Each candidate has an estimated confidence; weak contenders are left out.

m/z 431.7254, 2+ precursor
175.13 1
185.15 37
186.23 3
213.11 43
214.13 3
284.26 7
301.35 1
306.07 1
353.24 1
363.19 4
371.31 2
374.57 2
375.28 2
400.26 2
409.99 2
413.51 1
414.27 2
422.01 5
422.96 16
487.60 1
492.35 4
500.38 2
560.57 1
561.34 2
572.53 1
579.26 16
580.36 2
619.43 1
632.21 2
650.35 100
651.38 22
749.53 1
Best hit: LVASEGMR (confidence 99%)
Modifications: none | Error: -1.8 ppm | Bond coverage: 5 of 7 | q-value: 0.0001 | Residues the ladder does not order: G6-R8
Peak assignments: 185.15 a_2; 213.11 b_2; 284.26 b_3; 363.19 y_3; 371.31 b_4; 375.28 y_7^2; 422.96 precursor-H2O^2; 492.35 y_4; 500.38 b_5; 579.26 y_5; 580.36 y_5+i; 650.35 y_6; 651.38 y_6+i

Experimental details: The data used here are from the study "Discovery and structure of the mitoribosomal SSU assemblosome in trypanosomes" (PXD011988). Sample from Trypanosoma brucei brucei TREU927. Sample conditions: strain: TREU927; material: affinity-purified mitoribosomal small subunit assembly intermediate. Protein cleavage by trypsin. Mass spectrometer used: LTQ Orbitrap Elite. Expect fragment mass errors of up to 0.5 m/z.